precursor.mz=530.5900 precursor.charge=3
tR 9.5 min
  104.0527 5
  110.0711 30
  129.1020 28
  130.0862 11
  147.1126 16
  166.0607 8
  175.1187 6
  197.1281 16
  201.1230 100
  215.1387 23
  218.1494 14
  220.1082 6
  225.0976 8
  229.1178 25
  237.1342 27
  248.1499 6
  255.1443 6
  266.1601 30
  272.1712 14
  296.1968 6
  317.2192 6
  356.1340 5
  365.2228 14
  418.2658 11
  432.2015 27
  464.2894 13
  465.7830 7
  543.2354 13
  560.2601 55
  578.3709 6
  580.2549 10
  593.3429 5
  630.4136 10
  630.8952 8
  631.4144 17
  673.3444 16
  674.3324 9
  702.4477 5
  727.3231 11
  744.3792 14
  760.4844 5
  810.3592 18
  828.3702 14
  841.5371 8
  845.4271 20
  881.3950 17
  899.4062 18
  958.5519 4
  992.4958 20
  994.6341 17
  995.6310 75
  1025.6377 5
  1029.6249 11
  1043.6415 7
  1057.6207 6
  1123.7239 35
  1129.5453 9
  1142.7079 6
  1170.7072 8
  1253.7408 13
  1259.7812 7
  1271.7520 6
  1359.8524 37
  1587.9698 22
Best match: EIMSHFTALQC[Carbamidomethyl]PR
Est. probability: 99%
Lower-ranked matches: -
Modifications: carbamidomethylation on C11; Chemical formula: C68H108N20O20S2; Theoretical neutral mass: 1588.7490 Da; Intensity explained: 30%; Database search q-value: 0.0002; Measured neutral mass: 1588.748 Da
Annotation: 175.1187 y1+ | 272.1712 y2+ | 432.2015 y3+ | 560.2601 y4+ | 673.3444 y5+ | 744.3792 y6+ | 845.4271 y7+ | 992.4958 y8+ | 1129.5453 y9+ | 255.1443 y2-NH3+ | 543.2354 y4-NH3+ | 580.2549 b5-H2O+ | 727.3231 b6-H2O+ | 828.3702 b7-H2O+ | 899.4062 b8-H2O+ | 215.1387 a2+ | 104.0527 imm. M | 110.0711 imm. H

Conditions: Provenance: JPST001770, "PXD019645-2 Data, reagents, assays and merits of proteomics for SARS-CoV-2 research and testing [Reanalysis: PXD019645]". The enzyme used for digestion was trypsin. Spectrometer: Orbitrap Fusion Lumos.